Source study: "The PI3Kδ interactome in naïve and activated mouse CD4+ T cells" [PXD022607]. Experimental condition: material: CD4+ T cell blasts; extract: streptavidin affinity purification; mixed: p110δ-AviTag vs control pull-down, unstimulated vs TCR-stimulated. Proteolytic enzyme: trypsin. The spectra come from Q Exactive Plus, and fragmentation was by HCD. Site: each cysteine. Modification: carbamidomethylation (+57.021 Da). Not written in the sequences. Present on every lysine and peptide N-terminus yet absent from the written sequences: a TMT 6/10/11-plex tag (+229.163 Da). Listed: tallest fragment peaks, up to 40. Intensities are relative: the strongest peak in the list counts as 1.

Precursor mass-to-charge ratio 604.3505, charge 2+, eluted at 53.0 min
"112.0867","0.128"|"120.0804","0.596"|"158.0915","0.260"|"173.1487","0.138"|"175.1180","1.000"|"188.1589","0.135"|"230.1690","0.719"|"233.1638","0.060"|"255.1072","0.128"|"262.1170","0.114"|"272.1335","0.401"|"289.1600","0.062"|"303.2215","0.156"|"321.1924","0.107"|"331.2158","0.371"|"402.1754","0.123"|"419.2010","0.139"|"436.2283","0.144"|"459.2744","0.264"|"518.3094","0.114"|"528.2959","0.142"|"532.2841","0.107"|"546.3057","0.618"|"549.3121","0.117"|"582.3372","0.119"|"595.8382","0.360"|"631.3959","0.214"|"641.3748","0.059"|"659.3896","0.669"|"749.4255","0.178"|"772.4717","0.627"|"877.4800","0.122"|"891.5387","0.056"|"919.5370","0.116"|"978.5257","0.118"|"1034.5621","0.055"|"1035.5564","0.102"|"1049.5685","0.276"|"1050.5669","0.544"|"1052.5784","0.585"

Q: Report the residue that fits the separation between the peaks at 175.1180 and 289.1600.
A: Between the peaks lies a gap of 114.0420, matching asparagine (N), for which the residue mass is 114.0429.

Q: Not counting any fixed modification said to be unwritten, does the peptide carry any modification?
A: Negative.

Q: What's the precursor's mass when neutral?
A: Neutral mass: 1206.686 Da; formula: (m/z − 1.00728) × 2.

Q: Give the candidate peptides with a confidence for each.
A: TQSILFNR
ID confidence: 0.99

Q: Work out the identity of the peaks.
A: 175.1180 is y1+, 230.1690 is intact tag, 659.3896 is b4+, 772.4717 is b5+, 546.3057 is b3+, 120.0804 is Imm-F, 272.1335 is y2-NH3+, 331.2158 is b1+, 595.8382 is parent-NH3++, 459.2744 is b2+, 158.0915 is y1-NH3+, 631.3959 is a4+, 749.4255 is y6+, 303.2215 is a1+, 436.2283 is y3+, 528.2959 is b3-H2O+, 419.2010 is y3-NH3+, 112.0867 is Imm-R-NH3, 877.4800 is y7+, 549.3121 is y4+, 919.5370 is b6+, 518.3094 is a3+, 262.1170 is int(FN), 532.2841 is y4-NH3+, 289.1600 is y2+, 641.3748 is b4-H2O+, 891.5387 is a6+

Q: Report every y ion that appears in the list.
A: y1, y2, y3, y4, y6 and y7.

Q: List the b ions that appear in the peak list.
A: b1, b2, b3, b4, b5 and b6.

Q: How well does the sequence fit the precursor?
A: Calculated m/z 604.3535 implies an error of -4.9 ppm.

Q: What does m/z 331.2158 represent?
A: Peak at m/z 331.2158, assigned b1+: the first residue (T), charge 1+.